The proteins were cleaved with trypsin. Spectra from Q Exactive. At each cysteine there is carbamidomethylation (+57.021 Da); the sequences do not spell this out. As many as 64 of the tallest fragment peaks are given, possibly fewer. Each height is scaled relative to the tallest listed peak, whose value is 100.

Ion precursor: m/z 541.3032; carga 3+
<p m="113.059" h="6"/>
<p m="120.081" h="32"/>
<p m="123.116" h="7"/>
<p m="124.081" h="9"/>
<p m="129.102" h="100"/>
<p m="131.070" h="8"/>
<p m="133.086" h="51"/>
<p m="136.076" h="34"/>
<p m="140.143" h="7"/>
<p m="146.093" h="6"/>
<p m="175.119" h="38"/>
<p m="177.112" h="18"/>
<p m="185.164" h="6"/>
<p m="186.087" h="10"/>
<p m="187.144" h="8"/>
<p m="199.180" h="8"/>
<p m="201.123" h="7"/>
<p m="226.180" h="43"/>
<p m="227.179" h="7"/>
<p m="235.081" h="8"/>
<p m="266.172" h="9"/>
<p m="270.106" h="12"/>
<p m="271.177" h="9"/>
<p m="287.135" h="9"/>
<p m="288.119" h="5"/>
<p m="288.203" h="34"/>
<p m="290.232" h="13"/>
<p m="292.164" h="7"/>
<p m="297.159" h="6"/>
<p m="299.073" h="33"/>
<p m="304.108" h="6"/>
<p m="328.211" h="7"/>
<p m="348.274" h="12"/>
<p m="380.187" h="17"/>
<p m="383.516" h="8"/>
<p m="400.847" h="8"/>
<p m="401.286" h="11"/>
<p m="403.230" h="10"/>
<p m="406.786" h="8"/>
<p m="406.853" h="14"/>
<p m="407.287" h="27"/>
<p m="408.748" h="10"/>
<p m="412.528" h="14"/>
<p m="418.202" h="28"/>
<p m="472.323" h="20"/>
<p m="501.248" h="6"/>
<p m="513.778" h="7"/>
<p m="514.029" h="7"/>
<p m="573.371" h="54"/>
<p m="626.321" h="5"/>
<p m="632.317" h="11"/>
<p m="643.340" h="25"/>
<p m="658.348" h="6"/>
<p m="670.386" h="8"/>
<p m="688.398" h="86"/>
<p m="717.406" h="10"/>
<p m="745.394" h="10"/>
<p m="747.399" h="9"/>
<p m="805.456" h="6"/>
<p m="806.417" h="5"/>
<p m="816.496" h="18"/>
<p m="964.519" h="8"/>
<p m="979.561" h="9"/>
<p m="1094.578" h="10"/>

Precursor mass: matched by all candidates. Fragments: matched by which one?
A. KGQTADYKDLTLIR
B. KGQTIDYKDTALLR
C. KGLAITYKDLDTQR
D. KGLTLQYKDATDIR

Which one? B, KGQTIDYKDTALLR.

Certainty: 99%
Assignments: 175.119 is y1, 288.203 is y2, 401.286 is y3, 472.323 is y4, 573.371 is y5, 688.398 is y6, 816.496 is y7, 408.748 is y7^2+, 979.561 is y8, 1094.578 is y9, 747.399 is y13^2+, 643.340 is b6, 271.177 is y2-NH3, 670.386 is y6-H2O, 297.159 is b3-NH3, 270.106 is int. DTA-H2O, 287.135 is int. GQT, 288.119 is int. DTA, 136.076 is immonium Y